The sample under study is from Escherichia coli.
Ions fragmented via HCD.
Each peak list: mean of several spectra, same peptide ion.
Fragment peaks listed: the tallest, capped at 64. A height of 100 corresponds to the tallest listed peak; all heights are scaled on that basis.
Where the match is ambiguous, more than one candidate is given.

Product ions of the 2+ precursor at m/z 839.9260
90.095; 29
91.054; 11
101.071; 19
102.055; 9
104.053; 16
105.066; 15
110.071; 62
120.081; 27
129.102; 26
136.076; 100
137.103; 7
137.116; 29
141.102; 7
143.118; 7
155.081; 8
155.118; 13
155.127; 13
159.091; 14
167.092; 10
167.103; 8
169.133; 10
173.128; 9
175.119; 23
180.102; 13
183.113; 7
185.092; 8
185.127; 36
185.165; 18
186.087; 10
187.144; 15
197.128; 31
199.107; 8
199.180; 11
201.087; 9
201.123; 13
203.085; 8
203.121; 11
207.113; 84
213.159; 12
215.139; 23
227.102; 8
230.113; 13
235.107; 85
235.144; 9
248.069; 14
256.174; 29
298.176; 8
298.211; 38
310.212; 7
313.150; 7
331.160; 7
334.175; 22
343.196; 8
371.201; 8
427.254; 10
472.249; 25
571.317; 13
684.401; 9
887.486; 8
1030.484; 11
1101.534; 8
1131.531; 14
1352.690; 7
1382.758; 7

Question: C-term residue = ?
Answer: Lysine [K].

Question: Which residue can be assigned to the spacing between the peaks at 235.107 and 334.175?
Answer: They sit 99.068 apart, and that matches valine (V) (residue mass 99.068).

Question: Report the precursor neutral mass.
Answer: 1677.837 Da, the result of (m/z minus 1.00728) times 2.

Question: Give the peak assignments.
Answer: 155.127: y1+, 256.174: y2+, 371.201: y3+, 472.249: y4+, 571.317: y5+, 684.401: y6+, 235.107: b2+, 334.175: b3+, 137.116: y1-H2O+, 207.113: a2+, 313.150: internal TTQ-H2O, 331.160: internal TTQ, 343.196: internal TQL, 101.071: immonium Q, 102.055: immonium E, 104.053: immonium M, 136.076: immonium Y

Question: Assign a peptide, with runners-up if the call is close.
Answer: AYVMAETTQLVTDTK[+8.0142]
Estimated probability: 0.99

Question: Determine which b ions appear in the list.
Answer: b2 and b3.